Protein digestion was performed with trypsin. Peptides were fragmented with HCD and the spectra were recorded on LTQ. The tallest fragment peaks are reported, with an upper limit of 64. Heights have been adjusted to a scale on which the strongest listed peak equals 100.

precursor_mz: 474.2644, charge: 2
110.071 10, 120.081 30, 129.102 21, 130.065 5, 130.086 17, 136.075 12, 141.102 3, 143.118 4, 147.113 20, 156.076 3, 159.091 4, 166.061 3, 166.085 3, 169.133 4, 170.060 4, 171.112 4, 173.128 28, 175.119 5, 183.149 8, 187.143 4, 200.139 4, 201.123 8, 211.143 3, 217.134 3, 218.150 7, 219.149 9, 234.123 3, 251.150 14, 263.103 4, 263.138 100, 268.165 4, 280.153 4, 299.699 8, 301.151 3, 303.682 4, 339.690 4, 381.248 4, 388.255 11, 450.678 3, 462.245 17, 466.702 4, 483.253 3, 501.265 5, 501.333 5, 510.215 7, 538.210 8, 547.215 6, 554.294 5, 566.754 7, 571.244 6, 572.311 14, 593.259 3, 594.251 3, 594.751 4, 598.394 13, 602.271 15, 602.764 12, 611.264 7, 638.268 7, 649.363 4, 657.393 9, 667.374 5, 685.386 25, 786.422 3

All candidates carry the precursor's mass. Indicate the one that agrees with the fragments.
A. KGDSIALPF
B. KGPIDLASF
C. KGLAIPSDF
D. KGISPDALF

A, i.e. KGDSIALPF. b and y ions that find a matching peak: 6 for A, 1 for B, 1 for C and 1 for D.

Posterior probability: 0.99
Peak assignments: 120.081 (immonium F), 166.085 (y1), 263.138 (y2), 301.151 (b3), 483.253 (b5-H2O), 501.265 (b5), 554.294 (b6-H2O), 572.311 (b6), 657.393 (a7), 667.374 (b7-H2O), 685.386 (b7)